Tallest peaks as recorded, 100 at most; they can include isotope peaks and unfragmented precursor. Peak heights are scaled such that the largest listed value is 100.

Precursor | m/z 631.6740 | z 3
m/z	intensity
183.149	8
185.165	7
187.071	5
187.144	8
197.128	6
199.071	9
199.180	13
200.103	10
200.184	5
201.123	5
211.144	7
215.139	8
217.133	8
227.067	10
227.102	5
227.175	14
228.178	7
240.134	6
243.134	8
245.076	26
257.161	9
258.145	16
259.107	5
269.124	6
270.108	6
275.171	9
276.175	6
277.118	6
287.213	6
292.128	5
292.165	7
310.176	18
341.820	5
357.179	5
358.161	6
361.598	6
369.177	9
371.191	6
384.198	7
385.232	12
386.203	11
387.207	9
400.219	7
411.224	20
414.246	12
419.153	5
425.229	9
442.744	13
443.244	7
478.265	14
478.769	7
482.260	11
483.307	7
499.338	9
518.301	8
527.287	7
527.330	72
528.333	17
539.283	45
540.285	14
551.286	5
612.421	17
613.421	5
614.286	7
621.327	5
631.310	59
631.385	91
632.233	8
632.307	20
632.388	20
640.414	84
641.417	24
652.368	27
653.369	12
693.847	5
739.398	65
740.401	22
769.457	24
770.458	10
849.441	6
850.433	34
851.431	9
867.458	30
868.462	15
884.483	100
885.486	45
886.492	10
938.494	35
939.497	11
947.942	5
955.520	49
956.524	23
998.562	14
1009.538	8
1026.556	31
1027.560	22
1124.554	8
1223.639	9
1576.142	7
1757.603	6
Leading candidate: RGVTLIEDAAQSLGATYK (prob. 99%)
Chemical formula: C82H137N23O28
Calculated mass: 1892.0003 Da
Error: -0.1 ppm
Matched intensity: 74%
Bond coverage: 13 of 17
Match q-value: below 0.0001
Order not fixed by the main ion series: R1-T4, Y17-K18
Fragment ions: y2 310.176, y3 411.224, y4 482.260, y5 539.283, y6 652.368, y7 739.398, y8 867.458, y9 938.494, y10 1009.538, y11 1124.554, b4 414.246, b5 527.330, b6 640.414, b7 769.457, b7^2 385.232, b8 884.483, b8^2 442.744, b9 955.520, b9^2 478.265, b10 1026.556, b12^2 621.327, y2-18 292.165, y8-18 849.441, y8-17 850.433, y8-18^2 425.229, b12-18 1223.639, a5 499.338, a6 612.421, a10 998.562, DA internal 187.071, TL-28 internal 187.144, TL-18 internal 197.128, LI-28 internal 199.180, AQ internal 200.103, VT internal 201.123, TL internal 215.139, ED-18 internal 227.067, LI internal 227.175, GVT-18 internal 240.134, IE internal 243.134, ED internal 245.076, GVT internal 258.145, IED internal 358.161, QSLG internal 386.203, AQSL internal 400.219, LI-28 internal isotope 200.184, b8^2 isotope 443.244, b9^2 isotope 478.769, b5 isotope 528.333, y5 isotope 540.285, a6 isotope 613.421, b6 isotope 641.417, y6 isotope 653.369, y7 isotope 740.401, b7 isotope 770.458, y8-17 isotope 851.431, y8 isotope 868.462, b8 isotope 885.486, b8 2nd isotope 886.492, y9 isotope 939.497, b9 isotope 956.524, b10 isotope 1027.560

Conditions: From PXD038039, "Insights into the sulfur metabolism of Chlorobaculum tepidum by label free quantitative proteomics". This sample is of Chlorobaculum tepidum TLS origin. Recorded for this sample: material: whole cell lysate; time: 40 hours post incubation. Digested with trypsin. The experiment used HCD for fragmentation.